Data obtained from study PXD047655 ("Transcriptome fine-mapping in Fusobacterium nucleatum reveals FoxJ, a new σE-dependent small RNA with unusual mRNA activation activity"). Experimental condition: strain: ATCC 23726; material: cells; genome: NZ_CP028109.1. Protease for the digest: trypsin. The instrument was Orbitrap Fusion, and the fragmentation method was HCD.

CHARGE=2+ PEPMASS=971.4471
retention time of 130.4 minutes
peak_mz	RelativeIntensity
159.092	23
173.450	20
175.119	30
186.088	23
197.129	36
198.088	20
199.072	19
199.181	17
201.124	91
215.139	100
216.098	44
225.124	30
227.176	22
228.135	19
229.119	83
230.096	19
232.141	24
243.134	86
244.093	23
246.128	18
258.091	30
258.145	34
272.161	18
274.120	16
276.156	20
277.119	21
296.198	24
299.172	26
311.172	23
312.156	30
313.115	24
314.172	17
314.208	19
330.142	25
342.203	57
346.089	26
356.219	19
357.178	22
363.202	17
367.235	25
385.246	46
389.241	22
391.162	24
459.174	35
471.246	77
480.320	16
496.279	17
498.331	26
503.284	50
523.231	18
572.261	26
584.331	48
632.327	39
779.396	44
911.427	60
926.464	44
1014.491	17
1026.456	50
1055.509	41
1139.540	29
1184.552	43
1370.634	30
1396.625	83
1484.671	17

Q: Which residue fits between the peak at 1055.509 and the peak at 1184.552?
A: A residue mass of 129.043, that of glutamate (E), matches the observed gap of 129.043.

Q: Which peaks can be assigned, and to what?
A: y2 +EK = 276.156; y3 +L = 389.241; y4 +N = 503.284; y5 +E = 632.327; y6 +F = 779.396; y7 +F = 926.464; y8 +E = 1055.509; y9 +E = 1184.552; y10 +W = 1370.634; y11 +N = 1484.671; b2 +EL = 243.134; y2-H2O = 258.145; b2-H2O = 225.124; b3-H2O = 312.156; a2 = 215.139; internal SQN = 330.142; internal ENL = 357.178; internal FEN = 391.162; imm(W) = 159.092

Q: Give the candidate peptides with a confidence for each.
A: ELSQNWEEFFENLEK
Confidence: confident

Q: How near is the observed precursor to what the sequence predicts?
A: Calc. m/z 971.4469, error +0.2 ppm.

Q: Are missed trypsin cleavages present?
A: Zero.

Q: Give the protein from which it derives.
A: Uncharacterized protein (HMPREF0397_0343, D5RAV8), residues 516 to 530.

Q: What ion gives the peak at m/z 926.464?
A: The ion y7 accounts for m/z 926.464: the last 7 residues (FFENLEK), charge 1+.